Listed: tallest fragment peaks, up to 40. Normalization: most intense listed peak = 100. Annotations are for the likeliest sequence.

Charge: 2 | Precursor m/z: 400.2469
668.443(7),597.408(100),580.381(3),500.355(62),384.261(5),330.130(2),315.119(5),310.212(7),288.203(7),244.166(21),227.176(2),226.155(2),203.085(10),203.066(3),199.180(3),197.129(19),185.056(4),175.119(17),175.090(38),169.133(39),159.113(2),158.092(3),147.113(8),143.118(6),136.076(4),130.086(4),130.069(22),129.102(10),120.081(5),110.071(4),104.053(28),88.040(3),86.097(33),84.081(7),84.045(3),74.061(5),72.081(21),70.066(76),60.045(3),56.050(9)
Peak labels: P immonium (70.066), V immonium (72.081), L/I immonium (86.097), M immonium (104.053), y1-17 (158.092), internal PV-28 (169.133), a2 (175.090), y1 (175.119), internal PV (197.129), internal LI-28 (199.180), b2 (203.085), internal LI (227.176), y2 (288.203), internal PVL (310.212), y3-17 (384.261), y4 (500.355), y5-17 (580.381), y5 (597.408), y6 (668.443)
Best candidate: MAPVLIR
Posterior probability: 0.99
PTMs: none
Elemental formula: C36H66N10O8S
Calculated monoisotopic mass: 798.4786 Da
Mass error: +0.8 ppm
Explained intensity: 78%
Bonds covered: 5 of 6
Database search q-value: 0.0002
Protein match: Glycylpeptide N-tetradecanoyltransferase (A0A3Q0KKD2)
Taxon: Schistosoma mansoni
Residues the ladder does not order: V4-L5

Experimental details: Derived from Schistosoma mansoni. Sample details: material: esophageal fragment; time: adult, 45 days after mouse infection. Proteolysis: trypsin.